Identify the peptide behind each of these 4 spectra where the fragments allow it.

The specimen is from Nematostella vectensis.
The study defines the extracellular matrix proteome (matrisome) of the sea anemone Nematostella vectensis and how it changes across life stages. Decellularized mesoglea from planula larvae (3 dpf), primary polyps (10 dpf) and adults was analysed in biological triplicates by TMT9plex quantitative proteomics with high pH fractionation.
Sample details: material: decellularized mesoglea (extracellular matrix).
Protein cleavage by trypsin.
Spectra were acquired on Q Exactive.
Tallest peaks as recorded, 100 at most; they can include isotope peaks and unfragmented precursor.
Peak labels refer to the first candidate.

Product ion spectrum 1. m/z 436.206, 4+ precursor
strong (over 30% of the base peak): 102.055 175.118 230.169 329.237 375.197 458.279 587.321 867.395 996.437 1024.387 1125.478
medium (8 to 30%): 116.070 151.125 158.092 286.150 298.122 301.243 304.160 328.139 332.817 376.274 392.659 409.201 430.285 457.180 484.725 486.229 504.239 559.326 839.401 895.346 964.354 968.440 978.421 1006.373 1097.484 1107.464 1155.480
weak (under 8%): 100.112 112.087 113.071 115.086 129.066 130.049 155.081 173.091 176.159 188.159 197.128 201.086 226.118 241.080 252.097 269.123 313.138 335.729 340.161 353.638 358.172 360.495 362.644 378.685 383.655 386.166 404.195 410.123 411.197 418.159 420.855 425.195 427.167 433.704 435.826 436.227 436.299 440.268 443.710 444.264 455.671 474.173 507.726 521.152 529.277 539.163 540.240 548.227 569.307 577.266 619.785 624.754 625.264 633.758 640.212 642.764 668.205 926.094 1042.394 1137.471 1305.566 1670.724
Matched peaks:
- y1, 175.118
- y2, 304.160
- y3, 375.197
- y4, 504.239
- y6(2+), 392.659
- y7(2+), 457.180
- y8, 1042.394
- y9, 1155.480
- y10(2+), 642.764
- b1, 329.237
- b2, 458.279
- b3, 587.321
- b7, 1125.478
- y1-NH3, 158.092
- y2-H2O, 286.150
- y3-NH3, 358.172
- y4-H2O, 486.229
- y6-H2O(2+), 383.655
- y7-H2O, 895.346
- y8-H2O, 1024.387
- y9-H2O, 1137.471
- y10-H2O(2+), 633.758
- b2-H2O, 440.268
- b3-H2O, 569.307
- b7-H2O, 1107.464
- a1, 301.243
- a2, 430.285
- a3, 559.326
- a7, 1097.484
- int EA-CO, 173.091
- int EA, 201.086
- int EE[Cation:Ca]L, 410.123
- int LEEE[Cation:Ca], 539.163
- immonium E, 102.055
- immonium R-NH3, 112.087
- cleaved tag, 230.169
ID: [TMT6plex]-VEELEEELEAER with a calcium ion in place of two protons (+37.947 Da); the site is not settled - 0.90

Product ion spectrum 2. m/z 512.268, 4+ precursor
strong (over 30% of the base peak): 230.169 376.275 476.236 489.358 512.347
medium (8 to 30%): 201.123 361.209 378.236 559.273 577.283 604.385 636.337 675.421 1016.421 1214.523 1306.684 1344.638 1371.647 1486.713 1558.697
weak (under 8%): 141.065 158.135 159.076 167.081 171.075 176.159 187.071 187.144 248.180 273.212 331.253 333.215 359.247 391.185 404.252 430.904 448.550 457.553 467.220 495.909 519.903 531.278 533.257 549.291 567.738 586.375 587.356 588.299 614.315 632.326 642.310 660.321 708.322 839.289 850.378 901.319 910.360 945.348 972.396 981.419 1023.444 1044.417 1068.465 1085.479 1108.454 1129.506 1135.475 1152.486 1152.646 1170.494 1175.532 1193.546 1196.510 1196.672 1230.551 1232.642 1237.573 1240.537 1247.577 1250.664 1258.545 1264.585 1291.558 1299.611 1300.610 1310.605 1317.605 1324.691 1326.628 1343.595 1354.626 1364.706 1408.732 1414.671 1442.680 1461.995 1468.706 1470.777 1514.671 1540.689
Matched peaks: no assignments
ID: no confident match

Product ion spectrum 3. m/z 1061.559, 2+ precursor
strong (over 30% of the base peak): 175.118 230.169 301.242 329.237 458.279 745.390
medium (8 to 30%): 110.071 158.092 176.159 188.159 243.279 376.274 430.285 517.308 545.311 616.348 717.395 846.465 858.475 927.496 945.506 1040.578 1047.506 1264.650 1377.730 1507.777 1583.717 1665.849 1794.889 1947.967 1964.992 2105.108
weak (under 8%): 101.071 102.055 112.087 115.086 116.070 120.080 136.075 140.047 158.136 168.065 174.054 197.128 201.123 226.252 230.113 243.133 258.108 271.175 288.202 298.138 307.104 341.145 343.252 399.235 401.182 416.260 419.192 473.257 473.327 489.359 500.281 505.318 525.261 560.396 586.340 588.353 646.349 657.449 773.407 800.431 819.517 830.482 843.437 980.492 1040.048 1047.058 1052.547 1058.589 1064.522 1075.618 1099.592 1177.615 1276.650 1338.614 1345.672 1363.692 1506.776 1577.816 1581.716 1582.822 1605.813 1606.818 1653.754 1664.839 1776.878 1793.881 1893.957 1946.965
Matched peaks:
- y1, 175.118
- y2, 288.202
- y3, 416.260
- y4, 517.308
- y5, 646.349
- y7, 846.465
- y9, 1177.615
- y10, 1264.650
- y11, 1377.730
- y12, 1506.776
- y13, 1577.816
- y14, 1664.839
- y15, 1793.881
- b1, 329.237
- b2, 458.279
- b3, 545.311
- b4, 616.348
- b5, 745.390
- b6, 858.475
- b7, 945.506
- b8, 1058.589
- b9, 1276.650
- b10, 1363.692
- b12, 1605.813
- y1-NH3, 158.092
- y2-NH3, 271.175
- y3-NH3, 399.235
- y4-NH3, 500.281
- y8-NH3, 1047.506
- b7-H2O, 927.496
- b8-H2O, 1040.578
- b10-H2O, 1345.672
- a1, 301.242
- a2, 430.285
- a4, 588.353
- a5, 717.395
- a6, 830.482
- precursor-H2O(2+), 1052.547
- int LS, 201.123
- int TQ, 230.113
- int EL, 243.133
- int SLW[Dioxidation]-H2O, 401.182
- int SLW[Dioxidation], 419.192
- immonium Q, 101.071
- immonium E, 102.055
- immonium R-NH3, 112.087
- cleaved tag, 230.169
ID: [TMT6plex]-VESAELSLW[Dioxidation]SIETQLR - 0.90

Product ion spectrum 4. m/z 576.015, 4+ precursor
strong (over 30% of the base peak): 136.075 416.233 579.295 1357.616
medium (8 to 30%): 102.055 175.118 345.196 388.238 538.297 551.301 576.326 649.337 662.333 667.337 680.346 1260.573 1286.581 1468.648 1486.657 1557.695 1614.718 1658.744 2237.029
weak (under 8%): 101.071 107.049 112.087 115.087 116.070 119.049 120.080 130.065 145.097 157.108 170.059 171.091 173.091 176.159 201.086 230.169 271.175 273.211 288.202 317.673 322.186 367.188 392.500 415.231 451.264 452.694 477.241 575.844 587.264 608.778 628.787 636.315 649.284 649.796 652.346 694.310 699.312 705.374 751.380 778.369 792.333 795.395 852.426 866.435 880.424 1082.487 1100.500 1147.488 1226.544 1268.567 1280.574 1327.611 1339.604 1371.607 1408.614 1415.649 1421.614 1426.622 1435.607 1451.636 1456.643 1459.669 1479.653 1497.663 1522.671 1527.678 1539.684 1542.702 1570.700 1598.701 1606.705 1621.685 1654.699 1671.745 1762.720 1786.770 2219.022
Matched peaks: no assignments
ID: no reliable match